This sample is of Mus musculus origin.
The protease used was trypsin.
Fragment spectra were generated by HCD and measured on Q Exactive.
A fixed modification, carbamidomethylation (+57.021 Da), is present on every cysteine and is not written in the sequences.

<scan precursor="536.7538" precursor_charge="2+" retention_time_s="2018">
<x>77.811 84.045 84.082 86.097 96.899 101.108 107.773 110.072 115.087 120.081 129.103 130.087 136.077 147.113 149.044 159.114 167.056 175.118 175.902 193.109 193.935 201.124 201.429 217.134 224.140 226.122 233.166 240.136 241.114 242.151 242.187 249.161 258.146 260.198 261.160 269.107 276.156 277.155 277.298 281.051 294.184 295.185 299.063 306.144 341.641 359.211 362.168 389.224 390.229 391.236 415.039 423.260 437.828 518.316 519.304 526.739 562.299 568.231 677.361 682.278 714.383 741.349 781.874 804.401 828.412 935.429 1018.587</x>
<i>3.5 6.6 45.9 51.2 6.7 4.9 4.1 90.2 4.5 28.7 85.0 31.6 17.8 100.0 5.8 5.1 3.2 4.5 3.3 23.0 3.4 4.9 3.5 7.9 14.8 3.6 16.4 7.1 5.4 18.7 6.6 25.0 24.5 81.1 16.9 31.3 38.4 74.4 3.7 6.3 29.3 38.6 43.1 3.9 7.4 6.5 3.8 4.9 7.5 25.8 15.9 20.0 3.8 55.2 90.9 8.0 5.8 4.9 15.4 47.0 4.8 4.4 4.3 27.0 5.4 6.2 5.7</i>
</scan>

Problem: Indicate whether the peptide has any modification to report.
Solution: None.

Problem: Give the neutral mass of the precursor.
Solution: 1071.493 Da; that is (m/z − 1.00728) times 2.

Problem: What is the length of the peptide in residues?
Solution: 9 residues in total.

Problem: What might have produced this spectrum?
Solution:
#1 HMNQGNPFK, firm

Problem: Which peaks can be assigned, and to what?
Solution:
- 147.11: y1
- 110.07: immonium H
- 129.10: y1-H2O
- 277.16: y2-NH3
- 682.28: b6
- 84.08: immonium K-NH3
- 130.09: y1-NH3
- 269.11: b2
- 294.18: y2
- 120.08: immonium F
- 804.40: y7
- 391.24: y3
- 341.64: b6(2+)
- 84.05: immonium Q-NH3
- 935.43: y8
- 562.30: y5
- 241.11: a2
- 101.11: immonium K
- 568.23: b5

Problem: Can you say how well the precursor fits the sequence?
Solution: Calc. m/z 536.7533, error +1.0 ppm.

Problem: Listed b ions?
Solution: b2, b5 and b6.